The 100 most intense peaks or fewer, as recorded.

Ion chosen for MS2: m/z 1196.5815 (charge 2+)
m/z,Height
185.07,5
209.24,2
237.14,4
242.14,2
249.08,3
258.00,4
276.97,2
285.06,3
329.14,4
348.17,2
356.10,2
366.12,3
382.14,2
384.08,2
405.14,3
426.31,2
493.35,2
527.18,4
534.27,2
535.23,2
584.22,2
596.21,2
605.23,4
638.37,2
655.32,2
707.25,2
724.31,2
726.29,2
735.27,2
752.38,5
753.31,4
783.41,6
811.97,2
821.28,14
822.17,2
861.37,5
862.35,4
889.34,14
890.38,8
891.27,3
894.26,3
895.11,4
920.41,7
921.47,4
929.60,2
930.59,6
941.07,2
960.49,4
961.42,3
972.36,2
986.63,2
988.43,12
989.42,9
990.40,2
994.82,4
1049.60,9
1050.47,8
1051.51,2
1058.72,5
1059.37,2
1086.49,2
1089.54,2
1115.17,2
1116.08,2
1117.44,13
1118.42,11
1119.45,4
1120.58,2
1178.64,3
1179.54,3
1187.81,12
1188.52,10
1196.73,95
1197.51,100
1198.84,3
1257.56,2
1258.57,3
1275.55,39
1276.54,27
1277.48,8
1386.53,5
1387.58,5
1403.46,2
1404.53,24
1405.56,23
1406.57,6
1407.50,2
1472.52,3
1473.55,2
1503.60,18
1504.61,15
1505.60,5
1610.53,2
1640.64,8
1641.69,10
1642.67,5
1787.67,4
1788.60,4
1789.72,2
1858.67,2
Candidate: YLQEAFHVEPEEHQQTLQR[Label:13C(6)15N(4)], probability 99%
Modified residues: a heavy SILAC label on R19
Theoretical neutral mass: 2391.1483 Da
Precursor error: +0.1 ppm
Intensity explained: 51%
Source protein: Protein unc-13 homolog D (UNC13D, Q70J99)
Location: 84-102
Neutral mass: 2391.148 Da
Residues whose order the peaks leave open: L17-Q18
Labelled peaks: 185.07: y1 | 426.31: y3 | 527.18: y4 | 655.32: y5 | 783.41: y6 | 920.41: y7 | 1178.64: y9 | 1275.55: y10 | 1404.53: y11 | 1503.60: y12 | 1640.64: y13 | 821.28: y13++ | 1787.67: y14 | 1058.72: y17++ | 1115.17: y18++ | 276.97: b2 | 405.14: b3 | 534.27: b4 | 605.23: b5 | 752.38: b6 | 889.34: b7 | 988.43: b8 | 1117.44: b9 | 1472.52: b12 | 1257.56: y10-H2O | 1258.57: y10-NH3 | 1386.53: y11-H2O | 735.27: b6-NH3 | 249.08: a2 | 724.31: a6 | 861.37: a7 | 960.49: a8 | 1089.54: a9 | 1049.60: y8 or y17-H2O++ | 1187.81: p-H2O++ | 1188.52: p-NH3++ | 890.38: b7 iso1 | 921.47: y7 iso1 | 989.42: b8 iso1 | 1118.42: b9 iso1 | 1179.54: y9 iso1 | 1276.54: y10 iso1 | 1405.56: y11 iso1 | 1473.55: b12 iso1 | 1504.61: y12 iso1 | 1788.60: y14 iso1

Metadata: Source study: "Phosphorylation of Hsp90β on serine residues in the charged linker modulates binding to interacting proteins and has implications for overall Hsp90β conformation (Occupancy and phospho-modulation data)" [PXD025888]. Source organism: Homo sapiens. Measurements were performed with Orbitrap Fusion as the instrument. Expect fragment mass errors of up to 0.5 m/z.